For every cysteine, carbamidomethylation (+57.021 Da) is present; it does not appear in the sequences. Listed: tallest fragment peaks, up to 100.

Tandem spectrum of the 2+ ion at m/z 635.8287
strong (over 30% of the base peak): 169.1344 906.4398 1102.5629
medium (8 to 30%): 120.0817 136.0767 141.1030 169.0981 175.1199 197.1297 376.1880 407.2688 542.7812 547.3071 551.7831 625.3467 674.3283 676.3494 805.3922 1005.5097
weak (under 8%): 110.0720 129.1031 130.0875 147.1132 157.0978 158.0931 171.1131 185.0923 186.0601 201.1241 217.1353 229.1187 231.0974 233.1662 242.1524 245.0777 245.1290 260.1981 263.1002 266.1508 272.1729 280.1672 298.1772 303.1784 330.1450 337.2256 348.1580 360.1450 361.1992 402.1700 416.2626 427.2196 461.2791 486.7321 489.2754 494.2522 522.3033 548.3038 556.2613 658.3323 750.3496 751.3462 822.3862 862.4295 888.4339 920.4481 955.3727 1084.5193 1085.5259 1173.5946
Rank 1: PAPVTEEMLQR
Probability: 0.99
Also possible: n/a
Modifications: none
Elemental formula: C54H91N15O18S
Calculated mass: 1269.6387 Da
Error: +3.2 ppm
Protein's organism: Homo sapiens
Residues the ladder does not order: none
Labelled peaks: a2 at 141.1030 | y1-NH3 at 158.0931 | b2 at 169.0981 | PV-CO internal at 169.1344 | y1 at 175.1199 | PV internal at 197.1297 | VT internal at 201.1241 | TE internal at 231.0974 | LQ internal at 242.1524 | b3 at 266.1508 | PVT-H2O internal at 280.1672 | PVT internal at 298.1772 | y2 at 303.1784 | TEE internal at 360.1450 | y3 at 416.2626 | PVTE internal at 427.2196 | y8-H2O++ at 494.2522 | y9-H2O++ at 542.7812 | y4 at 547.3071 | y9++ at 551.7831 | PVTEE internal at 556.2613 | y5-H2O at 658.3323 | y5 at 676.3494 | y6 at 805.3922 | y7-H2O at 888.4339 | y7 at 906.4398 | y8 at 1005.5097 | y9-NH3 at 1085.5259 | y9 at 1102.5629 | y10 at 1173.5946

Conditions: Derived from Homo sapiens. Dissociation method: HCD.